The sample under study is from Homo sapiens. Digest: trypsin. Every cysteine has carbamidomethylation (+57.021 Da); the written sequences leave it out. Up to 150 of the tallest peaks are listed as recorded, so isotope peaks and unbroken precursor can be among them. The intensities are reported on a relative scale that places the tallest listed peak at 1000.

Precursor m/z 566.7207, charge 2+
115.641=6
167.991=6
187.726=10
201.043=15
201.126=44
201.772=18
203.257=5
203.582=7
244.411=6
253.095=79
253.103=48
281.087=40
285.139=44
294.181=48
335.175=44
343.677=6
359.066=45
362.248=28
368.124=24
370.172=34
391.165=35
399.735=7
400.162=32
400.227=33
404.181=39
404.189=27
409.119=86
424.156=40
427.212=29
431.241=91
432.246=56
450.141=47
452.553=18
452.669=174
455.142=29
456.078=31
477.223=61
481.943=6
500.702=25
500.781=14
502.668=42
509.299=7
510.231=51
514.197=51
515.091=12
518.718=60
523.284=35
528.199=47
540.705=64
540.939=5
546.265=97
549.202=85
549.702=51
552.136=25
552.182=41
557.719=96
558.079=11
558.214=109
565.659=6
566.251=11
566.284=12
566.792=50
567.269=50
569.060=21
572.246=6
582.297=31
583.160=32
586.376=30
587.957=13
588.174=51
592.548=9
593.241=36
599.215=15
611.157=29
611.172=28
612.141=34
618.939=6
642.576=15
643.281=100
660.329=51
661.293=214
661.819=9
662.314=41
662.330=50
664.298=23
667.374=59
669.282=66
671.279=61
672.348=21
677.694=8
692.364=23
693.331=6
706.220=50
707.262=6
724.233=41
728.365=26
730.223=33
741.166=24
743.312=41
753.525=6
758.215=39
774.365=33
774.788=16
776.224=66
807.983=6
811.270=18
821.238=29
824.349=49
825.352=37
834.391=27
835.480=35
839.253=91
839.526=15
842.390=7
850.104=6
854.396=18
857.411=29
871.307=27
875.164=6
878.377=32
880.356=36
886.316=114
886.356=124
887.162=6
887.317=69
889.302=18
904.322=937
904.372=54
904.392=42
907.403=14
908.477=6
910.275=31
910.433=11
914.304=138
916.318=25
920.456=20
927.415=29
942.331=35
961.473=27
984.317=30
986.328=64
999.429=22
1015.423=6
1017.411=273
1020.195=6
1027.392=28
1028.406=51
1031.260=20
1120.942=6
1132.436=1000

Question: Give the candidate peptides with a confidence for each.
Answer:
1. DLY(ph)DDHFK | confident

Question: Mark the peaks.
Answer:
| m/z | ion |
|---|---|
| 294.181 | y2 |
| 431.241 | y3 |
| 546.265 | y4 |
| 661.293 | y5 |
| 904.322 | y6 |
| 452.669 | y6^2 |
| 1017.411 | y7 |
| 839.253 | b6 |
| 986.328 | b7 |
| 643.281 | y5-H2O |
| 886.316 | y6-H2O |
| 201.126 | a2 |
| 811.270 | a6 |
| 557.719 | parent-H2O^2 |
| 1132.436 | parent |
| 400.162 | int DHF |
| 432.246 | y3 iso1 |
| 887.317 | y6-H2O iso1 |

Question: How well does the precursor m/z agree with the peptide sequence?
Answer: The calculated m/z equals 566.7210; accordingly, the error equals -0.5 ppm.

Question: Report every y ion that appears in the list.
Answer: y2, y3, y4, y5, y6 and y7.

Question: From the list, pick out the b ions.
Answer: b6 and b7.